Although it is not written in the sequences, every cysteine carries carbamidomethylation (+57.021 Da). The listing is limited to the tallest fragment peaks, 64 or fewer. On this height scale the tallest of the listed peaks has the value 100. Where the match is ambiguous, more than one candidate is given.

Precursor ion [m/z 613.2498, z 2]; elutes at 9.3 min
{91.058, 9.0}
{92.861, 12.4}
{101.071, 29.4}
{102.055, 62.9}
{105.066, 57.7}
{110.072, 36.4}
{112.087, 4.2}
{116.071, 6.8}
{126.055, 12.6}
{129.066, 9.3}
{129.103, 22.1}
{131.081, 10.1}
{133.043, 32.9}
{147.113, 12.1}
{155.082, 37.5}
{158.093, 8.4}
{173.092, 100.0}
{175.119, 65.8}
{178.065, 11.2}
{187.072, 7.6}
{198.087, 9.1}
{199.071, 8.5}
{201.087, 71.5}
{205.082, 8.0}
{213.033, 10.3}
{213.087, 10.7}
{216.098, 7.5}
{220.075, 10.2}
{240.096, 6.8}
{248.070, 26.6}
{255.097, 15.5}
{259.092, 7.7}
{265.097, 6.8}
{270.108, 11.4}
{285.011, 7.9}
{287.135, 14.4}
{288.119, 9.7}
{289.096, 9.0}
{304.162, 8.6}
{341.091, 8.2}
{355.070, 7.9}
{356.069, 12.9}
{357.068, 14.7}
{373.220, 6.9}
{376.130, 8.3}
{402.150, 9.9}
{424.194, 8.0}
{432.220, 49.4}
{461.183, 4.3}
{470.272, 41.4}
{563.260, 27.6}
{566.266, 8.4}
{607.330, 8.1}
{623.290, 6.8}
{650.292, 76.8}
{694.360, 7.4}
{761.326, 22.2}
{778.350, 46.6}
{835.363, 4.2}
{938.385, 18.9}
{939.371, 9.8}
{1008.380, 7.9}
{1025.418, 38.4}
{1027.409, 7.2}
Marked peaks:
101.071  imm(Q)
102.055  imm(E)
112.087  imm(R-NH3)
129.066  int GA
133.043  imm(C(cam))
158.093  y1-NH3
173.092  a2
175.119  y1
198.087  int QS-H2O
201.087  b2
216.098  int QS
220.075  int SC-CO
248.070  int SC
270.108  b3-H2O
287.135  y2-NH3
288.119  b3
289.096  int CQ
304.162  y2
376.130  int SCQ
432.220  y4
461.183  y8-NH3++
563.260  y5
650.292  y6
761.326  y7-NH3
778.350  y7
938.385  y8
1008.380  y9-NH3
1025.418  y9
Candidate: AESCQSMGAER
How sure: secure
Modified residues: only the fixed ones; Chemical formula: C45H76N16O20S2; Explained intensity: 62%; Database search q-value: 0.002; Protein match: Formate dehydrogenase subunit gamma (EHO51_01445, A0A3G8M0S5); Protein positions: 84-94; Precursor neutral mass: 1224.485 Da; Order not fixed by the main ion series: A1-E2, G8-A9

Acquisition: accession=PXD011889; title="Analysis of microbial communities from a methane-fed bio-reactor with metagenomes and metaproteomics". Microbial communities from a methane-fed bioreactor using selenate as the electron acceptor were studied to link community members to methane oxidation and selenate reduction. Metagenomes from biological replicates served as the protein database for metaproteomic detection of expressed proteins. Proteolysis was carried out with trypsin. Note that the data were acquired on Q Exactive Plus with HCD fragmentation.